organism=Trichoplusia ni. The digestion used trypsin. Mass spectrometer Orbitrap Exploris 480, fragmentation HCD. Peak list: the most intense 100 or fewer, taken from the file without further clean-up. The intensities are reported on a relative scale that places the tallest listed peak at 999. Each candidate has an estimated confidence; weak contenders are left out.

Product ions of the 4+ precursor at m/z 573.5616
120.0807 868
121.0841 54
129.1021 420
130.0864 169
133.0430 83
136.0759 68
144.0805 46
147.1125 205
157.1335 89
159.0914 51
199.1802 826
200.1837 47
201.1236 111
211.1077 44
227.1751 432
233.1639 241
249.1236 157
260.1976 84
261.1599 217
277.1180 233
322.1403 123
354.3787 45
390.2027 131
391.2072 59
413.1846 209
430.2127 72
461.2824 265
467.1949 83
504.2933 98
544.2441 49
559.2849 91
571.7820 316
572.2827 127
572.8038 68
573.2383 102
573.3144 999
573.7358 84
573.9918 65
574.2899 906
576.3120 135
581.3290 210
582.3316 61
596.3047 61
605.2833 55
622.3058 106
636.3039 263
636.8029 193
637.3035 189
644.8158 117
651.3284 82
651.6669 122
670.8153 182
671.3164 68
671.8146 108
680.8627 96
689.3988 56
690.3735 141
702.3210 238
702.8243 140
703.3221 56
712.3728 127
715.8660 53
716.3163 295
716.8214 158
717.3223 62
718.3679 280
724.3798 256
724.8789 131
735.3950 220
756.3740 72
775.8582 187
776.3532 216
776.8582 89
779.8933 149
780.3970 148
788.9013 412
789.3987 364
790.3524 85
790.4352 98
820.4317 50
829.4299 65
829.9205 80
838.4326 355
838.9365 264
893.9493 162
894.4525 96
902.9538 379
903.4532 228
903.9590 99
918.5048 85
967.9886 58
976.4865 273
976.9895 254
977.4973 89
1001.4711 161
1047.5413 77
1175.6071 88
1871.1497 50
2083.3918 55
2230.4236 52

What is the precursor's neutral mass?
It is 2290.217 Da, since (m/z − 1.00728) × 4 gives that value.

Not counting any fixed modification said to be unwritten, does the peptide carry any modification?
Negative.

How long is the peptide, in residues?
20 residues in total.

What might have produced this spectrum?
ILIFEVESGKQEQTLDTRGK
Conf.: firm

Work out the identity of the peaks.
120.0807 (imm. F); 121.0841 (imm. F 13C); 129.1021 (y1-H2O); 130.0864 (y1-NH3); 147.1125 (y1); 199.1802 (a2); 200.1837 (a2 13C); 227.1751 (b2); 233.1639 (internal IF-CO); 249.1236 (internal FE-CO); 261.1599 (internal IF); 277.1180 (internal FE); 390.2027 (internal IFE); 391.2072 (internal IFE 13C); 461.2824 (y4); 559.2849 (y15+++); 576.3120 (y5); 651.3284 (y17+++); 651.6669 (y17+++ 13C); 680.8627 (y12++); 689.3988 (y6); 715.8660 (y13-NH3++); 724.3798 (y13++); 724.8789 (y13++ 13C); 779.8933 (y14-H2O++); 780.3970 (y14-H2O++ 13C); 788.9013 (y14++); 789.3987 (y14++ 13C); 790.4352 (y7); 829.4299 (y15-H2O++); 829.9205 (y15-NH3++); 838.4326 (y15++); 838.9365 (y15++ 13C); 893.9493 (y16-H2O++); 894.4525 (y16-H2O++ 13C); 902.9538 (y16++); 903.4532 (y16++ 13C); 903.9590 (y16++ 13C2); 918.5048 (y8); 967.9886 (y17-NH3++); 976.4865 (y17++); 976.9895 (y17++ 13C); 977.4973 (y17++ 13C2); 1047.5413 (y9); 1175.6071 (y10)

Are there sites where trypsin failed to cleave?
The chain stayed uncut after K10 and R18, which makes 2.

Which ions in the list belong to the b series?
b2.

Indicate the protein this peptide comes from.
WD repeat-containing protein 61 isoform X1 (LOC113503531, A0A7E5WMJ8), residues 154 to 173.

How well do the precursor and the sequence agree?
Calc. m/z 573.5615, error +0.2 ppm.